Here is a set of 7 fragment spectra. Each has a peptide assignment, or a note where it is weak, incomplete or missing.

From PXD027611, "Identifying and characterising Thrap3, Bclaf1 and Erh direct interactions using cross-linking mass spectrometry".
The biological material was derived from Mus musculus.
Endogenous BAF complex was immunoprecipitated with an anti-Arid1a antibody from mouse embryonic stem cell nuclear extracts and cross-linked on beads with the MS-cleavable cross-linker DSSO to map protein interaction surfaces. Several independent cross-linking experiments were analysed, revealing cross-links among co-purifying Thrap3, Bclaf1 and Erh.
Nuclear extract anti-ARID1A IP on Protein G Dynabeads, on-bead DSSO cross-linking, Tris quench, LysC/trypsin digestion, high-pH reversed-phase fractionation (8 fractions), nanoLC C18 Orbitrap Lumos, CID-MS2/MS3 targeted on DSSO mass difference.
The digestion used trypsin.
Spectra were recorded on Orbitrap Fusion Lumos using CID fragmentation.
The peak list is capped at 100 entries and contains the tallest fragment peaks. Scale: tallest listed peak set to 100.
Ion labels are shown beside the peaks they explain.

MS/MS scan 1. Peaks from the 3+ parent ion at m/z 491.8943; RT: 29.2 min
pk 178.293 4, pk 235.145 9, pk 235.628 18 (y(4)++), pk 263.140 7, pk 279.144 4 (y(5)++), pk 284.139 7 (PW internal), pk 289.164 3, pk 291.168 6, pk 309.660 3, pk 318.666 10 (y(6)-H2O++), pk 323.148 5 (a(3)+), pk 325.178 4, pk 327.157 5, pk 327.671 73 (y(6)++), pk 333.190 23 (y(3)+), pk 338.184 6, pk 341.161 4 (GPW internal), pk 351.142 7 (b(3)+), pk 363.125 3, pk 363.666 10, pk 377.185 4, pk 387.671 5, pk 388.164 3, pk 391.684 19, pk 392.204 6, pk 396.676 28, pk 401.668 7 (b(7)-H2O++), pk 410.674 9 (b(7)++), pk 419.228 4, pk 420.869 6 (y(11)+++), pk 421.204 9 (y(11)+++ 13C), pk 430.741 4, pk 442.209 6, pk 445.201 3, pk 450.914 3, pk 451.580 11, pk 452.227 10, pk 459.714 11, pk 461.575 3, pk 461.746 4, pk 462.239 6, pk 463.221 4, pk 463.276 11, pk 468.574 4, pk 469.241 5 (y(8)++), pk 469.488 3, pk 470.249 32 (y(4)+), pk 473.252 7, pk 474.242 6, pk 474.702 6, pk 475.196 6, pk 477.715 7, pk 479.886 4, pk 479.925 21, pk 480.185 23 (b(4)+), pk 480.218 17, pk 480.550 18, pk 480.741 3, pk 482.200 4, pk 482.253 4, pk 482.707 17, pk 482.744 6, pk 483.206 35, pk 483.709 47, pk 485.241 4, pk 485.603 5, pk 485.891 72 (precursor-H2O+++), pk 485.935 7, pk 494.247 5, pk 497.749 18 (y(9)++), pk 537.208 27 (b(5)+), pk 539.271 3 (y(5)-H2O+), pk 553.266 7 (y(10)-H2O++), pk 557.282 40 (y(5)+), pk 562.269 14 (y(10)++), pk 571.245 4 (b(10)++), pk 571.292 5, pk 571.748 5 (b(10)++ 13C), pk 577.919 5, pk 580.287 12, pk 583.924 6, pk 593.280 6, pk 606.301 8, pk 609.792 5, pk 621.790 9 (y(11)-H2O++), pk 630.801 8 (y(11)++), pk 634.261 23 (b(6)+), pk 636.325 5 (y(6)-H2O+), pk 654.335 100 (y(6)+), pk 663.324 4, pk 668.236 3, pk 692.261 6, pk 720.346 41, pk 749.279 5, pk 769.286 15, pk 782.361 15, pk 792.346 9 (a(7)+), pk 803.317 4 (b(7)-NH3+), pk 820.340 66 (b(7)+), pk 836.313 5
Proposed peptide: [Formyl]-ANHEGPWPSHGTR
Match probability: 60%
Other contenders: other 40%
Observed mass: 1472.661 Da

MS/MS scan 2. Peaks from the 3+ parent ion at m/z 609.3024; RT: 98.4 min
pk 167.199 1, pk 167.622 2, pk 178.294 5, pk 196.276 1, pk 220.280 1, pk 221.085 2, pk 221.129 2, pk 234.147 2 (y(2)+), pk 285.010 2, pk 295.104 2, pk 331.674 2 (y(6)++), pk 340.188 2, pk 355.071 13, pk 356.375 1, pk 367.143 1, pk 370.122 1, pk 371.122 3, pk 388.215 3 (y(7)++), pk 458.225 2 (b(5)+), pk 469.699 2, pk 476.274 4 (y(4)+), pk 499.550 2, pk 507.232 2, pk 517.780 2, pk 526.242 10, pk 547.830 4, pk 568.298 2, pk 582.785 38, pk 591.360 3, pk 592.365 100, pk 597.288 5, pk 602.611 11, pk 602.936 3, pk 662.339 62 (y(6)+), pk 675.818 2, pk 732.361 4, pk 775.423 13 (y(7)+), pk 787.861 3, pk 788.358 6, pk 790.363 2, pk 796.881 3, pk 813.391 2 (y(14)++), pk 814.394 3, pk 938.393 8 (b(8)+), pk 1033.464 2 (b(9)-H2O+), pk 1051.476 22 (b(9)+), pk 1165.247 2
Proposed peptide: LSGEAFDW[Dioxidation]LLGEIESK
Match probability: 40%
Other contenders: other 60%
Observed mass: 1824.885 Da

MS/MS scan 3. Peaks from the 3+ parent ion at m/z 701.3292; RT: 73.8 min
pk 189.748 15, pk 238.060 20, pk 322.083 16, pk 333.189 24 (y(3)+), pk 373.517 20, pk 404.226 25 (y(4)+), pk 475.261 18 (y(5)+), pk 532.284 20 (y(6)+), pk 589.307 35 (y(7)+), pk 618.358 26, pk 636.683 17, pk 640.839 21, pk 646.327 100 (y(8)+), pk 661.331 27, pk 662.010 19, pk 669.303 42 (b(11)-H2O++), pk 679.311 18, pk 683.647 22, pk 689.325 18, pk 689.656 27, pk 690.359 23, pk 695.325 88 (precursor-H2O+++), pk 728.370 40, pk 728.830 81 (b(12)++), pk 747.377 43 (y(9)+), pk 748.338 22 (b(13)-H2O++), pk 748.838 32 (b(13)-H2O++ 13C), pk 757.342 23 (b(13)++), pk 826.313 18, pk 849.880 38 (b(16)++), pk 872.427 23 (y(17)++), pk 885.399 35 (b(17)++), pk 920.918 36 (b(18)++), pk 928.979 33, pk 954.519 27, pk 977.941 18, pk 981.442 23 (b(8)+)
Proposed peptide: [Formyl]-SDQYGRVFTSWTGGGAAASR
Match probability: 55%
Other contenders: S[Formyl]DQYGRVFTSWTGGGAAASR 20%; other 25%
Positional isomers that this scan does not fully resolve.
Observed mass: 2100.966 Da

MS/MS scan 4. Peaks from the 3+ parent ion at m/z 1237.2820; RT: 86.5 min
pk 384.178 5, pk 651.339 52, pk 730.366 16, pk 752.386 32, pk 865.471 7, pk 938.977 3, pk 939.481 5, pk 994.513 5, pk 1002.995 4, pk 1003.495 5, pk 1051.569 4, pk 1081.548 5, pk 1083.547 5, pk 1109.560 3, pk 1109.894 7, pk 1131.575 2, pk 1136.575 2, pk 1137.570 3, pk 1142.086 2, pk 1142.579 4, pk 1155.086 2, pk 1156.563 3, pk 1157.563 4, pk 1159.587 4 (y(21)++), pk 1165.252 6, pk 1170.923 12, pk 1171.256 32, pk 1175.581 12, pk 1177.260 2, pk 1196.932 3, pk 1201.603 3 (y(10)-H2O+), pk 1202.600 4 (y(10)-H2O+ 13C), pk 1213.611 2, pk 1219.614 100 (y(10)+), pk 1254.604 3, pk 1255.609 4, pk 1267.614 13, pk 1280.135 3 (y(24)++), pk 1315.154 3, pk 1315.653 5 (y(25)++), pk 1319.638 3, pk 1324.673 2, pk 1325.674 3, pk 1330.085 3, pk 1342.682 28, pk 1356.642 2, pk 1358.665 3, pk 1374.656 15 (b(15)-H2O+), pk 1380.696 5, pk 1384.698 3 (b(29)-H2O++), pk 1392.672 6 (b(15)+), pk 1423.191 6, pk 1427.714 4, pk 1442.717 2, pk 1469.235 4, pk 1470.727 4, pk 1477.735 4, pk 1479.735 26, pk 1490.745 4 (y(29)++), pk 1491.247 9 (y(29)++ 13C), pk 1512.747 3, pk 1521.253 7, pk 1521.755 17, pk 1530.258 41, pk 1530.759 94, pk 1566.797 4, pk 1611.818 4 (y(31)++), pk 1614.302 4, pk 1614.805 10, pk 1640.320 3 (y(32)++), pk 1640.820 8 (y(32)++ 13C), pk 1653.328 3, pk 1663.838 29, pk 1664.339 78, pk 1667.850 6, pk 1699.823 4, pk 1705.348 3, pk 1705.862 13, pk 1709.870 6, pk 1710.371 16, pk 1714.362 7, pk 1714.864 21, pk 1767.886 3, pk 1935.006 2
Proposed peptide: MPMAGLQ[Deamidated]VGPPAGSPFGTAAPLRPGMPPTMMDPFRK
Match probability: 50%
Other contenders: other 50%
Observed mass: 3708.824 Da

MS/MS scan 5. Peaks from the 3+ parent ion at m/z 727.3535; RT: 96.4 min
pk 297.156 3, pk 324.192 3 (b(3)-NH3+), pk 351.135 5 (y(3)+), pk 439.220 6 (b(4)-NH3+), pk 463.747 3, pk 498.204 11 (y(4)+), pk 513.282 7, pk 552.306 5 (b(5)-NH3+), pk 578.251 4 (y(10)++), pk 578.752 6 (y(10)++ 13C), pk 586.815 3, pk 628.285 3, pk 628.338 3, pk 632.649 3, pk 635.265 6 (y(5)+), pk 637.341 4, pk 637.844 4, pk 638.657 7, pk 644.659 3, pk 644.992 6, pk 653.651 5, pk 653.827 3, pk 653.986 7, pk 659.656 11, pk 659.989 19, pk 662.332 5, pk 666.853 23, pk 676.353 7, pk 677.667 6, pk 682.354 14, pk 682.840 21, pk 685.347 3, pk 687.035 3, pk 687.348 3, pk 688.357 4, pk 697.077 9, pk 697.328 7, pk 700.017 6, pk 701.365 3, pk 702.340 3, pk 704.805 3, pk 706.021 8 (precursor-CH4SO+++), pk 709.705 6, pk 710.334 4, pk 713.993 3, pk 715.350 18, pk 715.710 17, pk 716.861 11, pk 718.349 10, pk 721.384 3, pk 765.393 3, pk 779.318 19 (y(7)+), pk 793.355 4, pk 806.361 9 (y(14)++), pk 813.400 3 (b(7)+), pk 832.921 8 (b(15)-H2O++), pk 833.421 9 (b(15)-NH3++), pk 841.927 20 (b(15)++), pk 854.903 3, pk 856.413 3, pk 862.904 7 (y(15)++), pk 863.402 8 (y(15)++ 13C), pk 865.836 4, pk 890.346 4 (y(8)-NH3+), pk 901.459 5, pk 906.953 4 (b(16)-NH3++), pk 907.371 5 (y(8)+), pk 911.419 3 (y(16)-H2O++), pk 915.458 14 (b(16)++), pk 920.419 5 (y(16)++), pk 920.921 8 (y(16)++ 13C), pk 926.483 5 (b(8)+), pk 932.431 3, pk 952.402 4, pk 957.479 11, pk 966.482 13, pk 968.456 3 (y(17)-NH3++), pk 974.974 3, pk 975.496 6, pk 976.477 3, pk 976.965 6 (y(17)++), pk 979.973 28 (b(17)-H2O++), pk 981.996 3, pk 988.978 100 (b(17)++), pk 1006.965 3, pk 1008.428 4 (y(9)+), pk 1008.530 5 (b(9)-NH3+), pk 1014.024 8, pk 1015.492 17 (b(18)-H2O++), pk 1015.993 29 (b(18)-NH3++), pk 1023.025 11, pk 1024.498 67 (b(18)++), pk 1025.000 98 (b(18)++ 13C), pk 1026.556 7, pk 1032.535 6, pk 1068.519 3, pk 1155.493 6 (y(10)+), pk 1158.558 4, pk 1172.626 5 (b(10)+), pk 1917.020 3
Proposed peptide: QVLDLEDLVFTQGSHFM[Oxidation]AN
Match probability: 99%
Modifications: oxidation on M17; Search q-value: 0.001; Protein match: U5 small nuclear ribonucleoprotein 200 kDa helicase (Snrnp200, Q6P4T2); Protein positions: 407-425; Observed mass: 2179.039 Da

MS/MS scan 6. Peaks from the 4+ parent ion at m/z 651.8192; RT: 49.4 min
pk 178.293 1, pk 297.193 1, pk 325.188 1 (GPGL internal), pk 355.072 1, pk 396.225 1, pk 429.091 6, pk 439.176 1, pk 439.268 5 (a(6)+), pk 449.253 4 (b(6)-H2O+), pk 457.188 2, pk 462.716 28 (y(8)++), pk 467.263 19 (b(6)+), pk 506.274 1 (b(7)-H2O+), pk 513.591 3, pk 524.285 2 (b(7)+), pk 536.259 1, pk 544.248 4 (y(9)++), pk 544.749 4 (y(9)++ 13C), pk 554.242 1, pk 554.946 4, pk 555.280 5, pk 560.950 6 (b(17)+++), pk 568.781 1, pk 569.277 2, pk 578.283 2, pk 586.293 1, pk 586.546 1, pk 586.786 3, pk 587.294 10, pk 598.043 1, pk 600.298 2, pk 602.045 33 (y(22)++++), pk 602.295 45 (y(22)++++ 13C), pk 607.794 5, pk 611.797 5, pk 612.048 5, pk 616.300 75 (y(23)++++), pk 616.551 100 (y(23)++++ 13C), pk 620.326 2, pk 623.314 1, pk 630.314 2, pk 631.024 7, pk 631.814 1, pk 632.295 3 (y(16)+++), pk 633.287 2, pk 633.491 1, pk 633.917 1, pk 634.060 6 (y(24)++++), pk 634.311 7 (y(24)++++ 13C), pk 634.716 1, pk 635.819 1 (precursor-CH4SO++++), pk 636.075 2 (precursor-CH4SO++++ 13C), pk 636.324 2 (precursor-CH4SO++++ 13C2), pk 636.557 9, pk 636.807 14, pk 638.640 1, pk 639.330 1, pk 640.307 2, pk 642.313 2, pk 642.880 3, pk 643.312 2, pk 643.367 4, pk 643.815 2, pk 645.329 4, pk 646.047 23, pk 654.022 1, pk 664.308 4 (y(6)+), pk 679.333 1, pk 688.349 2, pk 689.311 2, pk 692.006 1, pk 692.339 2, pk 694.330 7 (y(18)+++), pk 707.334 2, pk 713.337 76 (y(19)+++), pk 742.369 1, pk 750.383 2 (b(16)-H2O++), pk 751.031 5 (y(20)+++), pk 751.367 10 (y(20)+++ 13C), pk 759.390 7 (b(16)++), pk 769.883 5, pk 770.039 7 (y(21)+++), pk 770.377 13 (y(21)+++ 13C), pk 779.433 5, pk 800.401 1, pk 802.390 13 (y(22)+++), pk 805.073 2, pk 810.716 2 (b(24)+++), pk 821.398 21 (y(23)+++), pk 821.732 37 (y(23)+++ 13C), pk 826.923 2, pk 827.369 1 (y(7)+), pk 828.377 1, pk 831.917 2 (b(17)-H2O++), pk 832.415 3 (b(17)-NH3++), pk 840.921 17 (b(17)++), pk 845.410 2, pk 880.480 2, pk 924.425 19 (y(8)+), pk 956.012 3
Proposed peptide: AAGPGLGSVAM[Oxidation]GPR[Methyl]QHYPYGGPYDR
Match probability: 75%
Other contenders: other 25%
Observed mass: 2603.248 Da

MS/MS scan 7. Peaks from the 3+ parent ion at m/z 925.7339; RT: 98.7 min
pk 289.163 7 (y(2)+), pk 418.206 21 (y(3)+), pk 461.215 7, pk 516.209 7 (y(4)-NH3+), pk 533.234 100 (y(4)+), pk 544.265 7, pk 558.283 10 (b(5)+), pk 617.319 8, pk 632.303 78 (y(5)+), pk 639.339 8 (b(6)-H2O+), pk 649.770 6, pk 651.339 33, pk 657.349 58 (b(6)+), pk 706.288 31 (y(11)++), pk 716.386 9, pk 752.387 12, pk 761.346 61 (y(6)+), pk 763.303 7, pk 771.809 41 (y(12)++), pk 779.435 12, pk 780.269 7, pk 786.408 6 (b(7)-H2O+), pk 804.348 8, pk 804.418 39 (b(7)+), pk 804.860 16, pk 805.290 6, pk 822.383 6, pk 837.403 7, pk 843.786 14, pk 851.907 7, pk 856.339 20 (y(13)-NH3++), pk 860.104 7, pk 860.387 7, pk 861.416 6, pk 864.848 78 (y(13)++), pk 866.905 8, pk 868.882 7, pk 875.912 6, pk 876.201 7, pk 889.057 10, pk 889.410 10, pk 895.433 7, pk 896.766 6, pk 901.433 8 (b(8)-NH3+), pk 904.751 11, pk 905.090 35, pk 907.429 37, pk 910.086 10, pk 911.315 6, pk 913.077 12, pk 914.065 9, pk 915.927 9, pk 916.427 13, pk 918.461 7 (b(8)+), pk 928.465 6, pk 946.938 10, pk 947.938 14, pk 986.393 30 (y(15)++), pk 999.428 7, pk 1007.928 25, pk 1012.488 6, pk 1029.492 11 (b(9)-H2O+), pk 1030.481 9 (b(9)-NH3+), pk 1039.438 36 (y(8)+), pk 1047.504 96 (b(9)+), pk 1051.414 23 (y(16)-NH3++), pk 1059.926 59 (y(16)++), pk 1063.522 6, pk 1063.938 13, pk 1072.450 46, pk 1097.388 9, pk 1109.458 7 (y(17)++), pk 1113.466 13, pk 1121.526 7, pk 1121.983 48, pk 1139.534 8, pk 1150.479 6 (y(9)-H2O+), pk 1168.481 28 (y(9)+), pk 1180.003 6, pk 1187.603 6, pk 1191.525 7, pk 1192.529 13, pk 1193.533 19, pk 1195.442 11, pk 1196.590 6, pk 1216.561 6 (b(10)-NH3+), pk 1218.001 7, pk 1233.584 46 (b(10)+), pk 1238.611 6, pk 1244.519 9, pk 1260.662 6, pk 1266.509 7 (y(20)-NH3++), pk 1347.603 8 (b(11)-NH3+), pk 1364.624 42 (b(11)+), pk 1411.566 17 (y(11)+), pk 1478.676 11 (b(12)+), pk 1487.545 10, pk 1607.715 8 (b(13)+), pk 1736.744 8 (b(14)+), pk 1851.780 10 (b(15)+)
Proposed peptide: ILDTDVFNEWMNEEDYEVDENR
Match probability: 99%
Modifications: none; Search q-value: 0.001; Protein match: SWI/SNF complex subunit SMARCC1 (Smarcc1, P97496); Protein positions: 269-290; Observed mass: 2774.180 Da